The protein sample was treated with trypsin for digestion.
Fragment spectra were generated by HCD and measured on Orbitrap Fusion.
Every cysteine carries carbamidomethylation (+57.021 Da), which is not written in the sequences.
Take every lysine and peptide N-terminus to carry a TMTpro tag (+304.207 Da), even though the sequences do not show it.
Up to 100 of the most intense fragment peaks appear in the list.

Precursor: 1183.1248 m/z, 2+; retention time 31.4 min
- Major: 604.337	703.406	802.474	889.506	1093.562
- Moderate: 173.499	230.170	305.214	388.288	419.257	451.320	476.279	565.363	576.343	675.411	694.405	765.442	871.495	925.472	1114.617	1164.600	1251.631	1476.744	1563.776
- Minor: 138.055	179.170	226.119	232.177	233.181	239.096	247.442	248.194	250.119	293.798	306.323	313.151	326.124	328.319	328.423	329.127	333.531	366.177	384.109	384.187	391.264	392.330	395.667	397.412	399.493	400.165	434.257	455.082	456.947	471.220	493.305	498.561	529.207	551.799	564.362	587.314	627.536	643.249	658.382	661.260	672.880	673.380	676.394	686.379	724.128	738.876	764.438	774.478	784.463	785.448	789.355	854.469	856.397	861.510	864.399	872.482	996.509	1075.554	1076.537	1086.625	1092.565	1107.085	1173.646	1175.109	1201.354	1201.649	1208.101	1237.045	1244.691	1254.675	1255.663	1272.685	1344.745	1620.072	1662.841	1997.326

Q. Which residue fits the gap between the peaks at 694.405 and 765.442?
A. A gap of 71.037 fits alanine (A), residue mass 71.037.

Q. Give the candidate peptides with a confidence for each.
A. NGQVVSPQSAPACAENK
Match confidence: 0.99

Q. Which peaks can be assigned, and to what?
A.
y1 +K 451.320
y2 +N 565.363
y3 +E 694.405
y4 +A 765.442
y5 +C 925.472
y6 +A 996.509
y7 +P 1093.562
y8 +A 1164.600
y9 +S 1251.631
y11 +PQ 1476.744
y11^2 738.876
y12 +S 1563.776
y13 +V 1662.841
b1 +N 419.257
b2 +G 476.279
b3 +Q 604.337
b4 +V 703.406
b5 +V 802.474
b6 +S 889.506
b8 +PQ 1114.617
b9 +S 1201.649
b10 +A 1272.685
y3-H2O 676.394
y7-H2O 1075.554
y7-NH3 1076.537
b3-NH3 587.314
b4-NH3 686.379
b5-H2O 784.463
b5-NH3 785.448
b6-H2O 871.495
b6-NH3 872.482
b10-H2O 1254.675
b10-NH3 1255.663
a1 391.264
a3 576.343
a4 675.411
a5 774.478
a6 861.510
a8 1086.625
a10 1244.691
int. PQ 226.119
int. SPQ 313.151
int. PAC 329.127
int. PQSA 384.187
int. APAC 400.165
int. PACAE 529.207
int. PACAEN 643.249
whole tag 305.214

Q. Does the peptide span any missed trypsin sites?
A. No.